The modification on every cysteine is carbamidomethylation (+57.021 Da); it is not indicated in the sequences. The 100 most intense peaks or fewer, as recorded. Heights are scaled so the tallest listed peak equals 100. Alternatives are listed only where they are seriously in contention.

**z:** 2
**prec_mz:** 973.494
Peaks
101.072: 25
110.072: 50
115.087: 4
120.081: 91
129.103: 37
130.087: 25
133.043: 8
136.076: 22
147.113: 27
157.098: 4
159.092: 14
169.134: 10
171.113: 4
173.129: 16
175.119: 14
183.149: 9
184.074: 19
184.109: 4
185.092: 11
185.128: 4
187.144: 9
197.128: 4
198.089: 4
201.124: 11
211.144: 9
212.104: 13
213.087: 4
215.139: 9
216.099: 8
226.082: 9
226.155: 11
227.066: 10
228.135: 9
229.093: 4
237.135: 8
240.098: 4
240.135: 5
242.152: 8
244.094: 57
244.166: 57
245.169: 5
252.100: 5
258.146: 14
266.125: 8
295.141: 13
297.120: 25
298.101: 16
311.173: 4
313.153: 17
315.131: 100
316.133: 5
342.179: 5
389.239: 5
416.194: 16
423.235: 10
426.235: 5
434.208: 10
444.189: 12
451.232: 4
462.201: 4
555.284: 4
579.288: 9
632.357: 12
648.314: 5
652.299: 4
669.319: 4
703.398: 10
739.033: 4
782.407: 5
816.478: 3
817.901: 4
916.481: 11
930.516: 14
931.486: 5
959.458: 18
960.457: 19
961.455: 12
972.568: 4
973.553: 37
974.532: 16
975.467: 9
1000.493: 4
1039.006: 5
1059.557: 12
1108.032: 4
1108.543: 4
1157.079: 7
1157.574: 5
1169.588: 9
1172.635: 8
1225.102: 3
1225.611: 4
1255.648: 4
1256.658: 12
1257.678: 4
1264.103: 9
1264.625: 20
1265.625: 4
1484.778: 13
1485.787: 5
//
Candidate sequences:
1. QDAFPSQLENLASSTLPK [0.99]
PTMs: none
Theoretical neutral mass: 1944.9793 Da
Share of listed intensity explained: 56%
Cleavages seen: 11 of 17
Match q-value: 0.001
From protein: Homoaconitase, mitochondrial (lys-4, Q870W1)
Cleavage: one end was not made by the enzyme
Order not fixed by the main ion series: Q1-D2, P5-Q7, S13-L16
Peak labels:
y_1 147.113
y_2 244.166
y_6 632.357
y_7 703.398
y_8 816.478
y_9 930.516
y_10 1059.557
y_11 1172.635
y_14 1484.778
b_2 244.094
b_3 315.131
b_4 462.201
y_1-H2O 129.103
y_1-NH3 130.087
y_2-H2O 226.155
b_2-H2O 226.082
b_2-NH3 227.066
b_3-H2O 297.120
b_3-NH3 298.101
b_4-H2O 444.189
a_1 101.072
a_2 216.099
PS-CO internal 157.098
LP-CO internal 183.149
PS internal 185.092
LA internal 185.128
TL-CO internal 187.144
TL-H2O internal 197.128
LP internal 211.144
TL internal 215.139
NL internal 228.135
QL internal 242.152
PSQ-H2O internal 295.141
PSQ internal 313.153
PSQL internal 426.235
PSQLEN internal 669.319
F immonium 120.081
y_2 iso1 245.169
b_3 iso1 316.133
y_14 iso1 1485.787

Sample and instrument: Biological source: Neurospora crassa. Conditions of this sample: strain: FGSC 2489; genotype: wild type; medium: Vogel's salts, pre-grown on 2% sucrose; treatment: cellobiose; dose: 0.5%; time: 2 minute. Protein digestion was performed with trypsin. The instrument used was Q Exactive.